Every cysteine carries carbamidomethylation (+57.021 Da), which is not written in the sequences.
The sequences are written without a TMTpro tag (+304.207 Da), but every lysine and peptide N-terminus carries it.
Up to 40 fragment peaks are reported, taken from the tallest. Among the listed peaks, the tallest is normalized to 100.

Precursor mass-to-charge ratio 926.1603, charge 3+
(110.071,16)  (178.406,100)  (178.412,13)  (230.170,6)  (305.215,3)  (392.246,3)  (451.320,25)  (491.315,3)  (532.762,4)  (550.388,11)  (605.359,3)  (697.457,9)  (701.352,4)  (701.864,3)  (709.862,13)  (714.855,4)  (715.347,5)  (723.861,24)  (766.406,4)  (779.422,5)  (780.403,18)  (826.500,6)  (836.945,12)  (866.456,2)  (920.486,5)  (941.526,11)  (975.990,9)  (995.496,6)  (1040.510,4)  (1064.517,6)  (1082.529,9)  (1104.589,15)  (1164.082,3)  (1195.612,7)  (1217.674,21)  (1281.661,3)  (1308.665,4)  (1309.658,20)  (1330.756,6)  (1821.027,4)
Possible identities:
1) SVNSSSESLNHLLYDEFVK [0.99]
Modified residues: only the fixed ones
Formula: C111[13C]14H196N26[15N]4O40
Calculated mass: 2775.4576 Da
Explained intensity: 63%
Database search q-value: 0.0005
Source protein: DNA-dependent protein kinase catalytic subunit (PRKDC, P78527)
Position in protein: 552-570
Protein's organism: Homo sapiens
Neutral mass: 2775.459 Da
Peptide ends: one end was not made by the enzyme
Order not fixed by the main ion series: none
Assignments: Imm-H = 110.071; tag ion = 305.215; b1 = 392.246; y1 = 451.320; b2 = 491.315; y2 = 550.388; b3 = 605.359; y3 = 697.457; b11-H2O++ = 714.855; b11-NH3++ = 715.347; b11++ = 723.861; b5 = 779.422; b12++ = 780.403; y4 = 826.500; b13++ = 836.945; b6 = 866.456; precursor-NH3+++ = 920.486; y5 = 941.526; b15++ = 975.990; b7 = 995.496; b16++ = 1040.510; b8-H2O = 1064.517; b8 = 1082.529; y6 = 1104.589; b9 = 1195.612; y7 = 1217.674; a10 = 1281.661; b10 = 1309.658; y8 = 1330.756

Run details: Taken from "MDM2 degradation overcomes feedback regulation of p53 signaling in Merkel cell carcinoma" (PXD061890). The biological source of the sample is Homo sapiens. The enzyme used for digestion was trypsin. The spectra come from Orbitrap Fusion Lumos, and fragmentation was by HCD.